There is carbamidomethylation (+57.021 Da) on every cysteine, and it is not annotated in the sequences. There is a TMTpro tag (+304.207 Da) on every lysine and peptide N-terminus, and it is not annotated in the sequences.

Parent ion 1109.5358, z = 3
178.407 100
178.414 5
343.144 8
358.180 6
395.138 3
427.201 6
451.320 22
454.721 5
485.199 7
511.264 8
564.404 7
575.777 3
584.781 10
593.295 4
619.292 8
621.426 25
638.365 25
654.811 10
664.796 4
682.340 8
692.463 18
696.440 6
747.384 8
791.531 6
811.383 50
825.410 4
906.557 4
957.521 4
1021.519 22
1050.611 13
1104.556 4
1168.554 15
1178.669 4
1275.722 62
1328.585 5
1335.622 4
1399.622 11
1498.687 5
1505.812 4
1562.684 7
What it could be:
#1 M[+15.9949]TEEPLM[+15.9949]CAYCVTEPGAGSDVAGIK (99%)
Mods: oxidation on M1 and oxidation on M7
Chemical formula: C128[13C]14H230N30[15N]4O48S4
Theoretical neutral mass: 3325.5836 Da
Precursor error: +0.6 ppm
Bonds covered: 17 of 24
From protein: Medium-chain specific acyl-CoA dehydrogenase, mitochondrial (ACADM, P11310)
Species: Homo sapiens
Observed mass: 3325.586 Da
Stretches of unproven order: M1-E3, P5-L6, C11-V12, T13-E14, G16-A17, G18-S19
Peak assignments:
451.320,y1
564.404,y2
621.426,y3
692.463,y4
791.531,y5
906.557,y6
1050.611,y8
1178.669,y10
1275.722,y11
638.365,y11(2+)
1505.812,y13
682.340,b3
811.383,b4
1021.519,b6
1168.554,b7
1328.585,b8
1399.622,b9
1562.684,b10
747.384,b4-64
957.521,b6-64
1104.556,b7-64
1335.622,b9-64
1498.687,b10-64
358.180,int(PLM[+15.9949])
395.138,int(CAY)
485.199,int(PGAGSD)

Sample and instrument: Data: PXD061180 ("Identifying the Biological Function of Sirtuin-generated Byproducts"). Sample source (organism): Homo sapiens. Recorded for this sample: strain: HCT116; material: cell lysate; extract: soluble fraction after 48-58 °C heat gradient; multiplexed treatments: water control, O-acetyl-ADP-ribose, ADP-ribose, nicotinamide, NAD, AMP (1 mM each). Digestion was done with trypsin. Note that the data were acquired on Orbitrap Fusion Lumos with HCD fragmentation.